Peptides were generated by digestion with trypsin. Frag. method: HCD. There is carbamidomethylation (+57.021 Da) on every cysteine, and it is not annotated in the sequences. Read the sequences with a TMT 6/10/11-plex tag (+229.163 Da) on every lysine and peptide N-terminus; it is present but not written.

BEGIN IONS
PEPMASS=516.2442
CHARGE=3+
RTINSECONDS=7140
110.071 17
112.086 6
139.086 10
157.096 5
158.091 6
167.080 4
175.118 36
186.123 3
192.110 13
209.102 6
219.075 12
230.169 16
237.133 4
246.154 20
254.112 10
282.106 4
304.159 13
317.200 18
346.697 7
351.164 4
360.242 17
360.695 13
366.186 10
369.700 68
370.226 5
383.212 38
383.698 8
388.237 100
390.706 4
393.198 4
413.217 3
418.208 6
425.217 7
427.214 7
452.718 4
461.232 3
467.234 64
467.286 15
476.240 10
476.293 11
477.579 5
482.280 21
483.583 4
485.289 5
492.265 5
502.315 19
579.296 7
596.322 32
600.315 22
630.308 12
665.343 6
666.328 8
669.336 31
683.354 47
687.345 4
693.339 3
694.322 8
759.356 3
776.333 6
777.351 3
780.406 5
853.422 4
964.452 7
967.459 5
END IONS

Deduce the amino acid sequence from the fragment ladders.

The uncharged mass of the precursor at m/z 516.2442 (3+) is 1545.711 Da.

y ladder, starting at 19.018 for water plus a proton, read from the C-terminus:
y1 175.118: +156.100 = R
y2 246.154: +71.036 = A
y3 383.212: +137.058 = H
y4 482.280: +99.068 = V
y5 596.322: +114.042 = N
y6 683.354: +87.032 = S
y7 780.406: +97.052 = P
Difference between MH+ and the last y ion: 766.31 = an unread stretch

b ions in order from the N-terminus, measured from a proton (1.007):
b1 317.200: +316.193 = S with the terminal +229.16
b2 388.237: +71.037 = A
b3 485.289: +97.052 = P
b4 600.315: +115.026 = D

Joining the ladders at b 600.315 and y 780.406: 167.00 = S(+79.97)

Peptide: SAPDS[+79.9663]PSNVHAR | calculated mass: 1545.714 Da.

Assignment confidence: 99%
What each peak is: y1 (175.12), y2 (246.15), y3 (383.21), y3^2+ (192.11), y4 (482.28), y5 (596.32), y6 (683.35), y7 (780.41), y7^2+ (390.71), b1 (317.20), b2 (388.24), b3 (485.29), b4 (600.32), y1-NH3 (158.09), y3-NH3 (366.19), y5-NH3 (579.30), y6-H2O (665.34), y6-NH3 (666.33), y8-H3PO4^2+ (425.22), y9-H3PO4 (964.45), b2-H2O (370.23), b5-H3PO4 (669.34), b7-H3PO4 (853.42), b8-H3PO4 (967.46), a2 (360.24), precursor-H3PO4^3+ (483.58), int HA (209.10), int VH (237.13), H immonium (110.07), R-NH3 immonium (112.09), cleaved tag (230.17)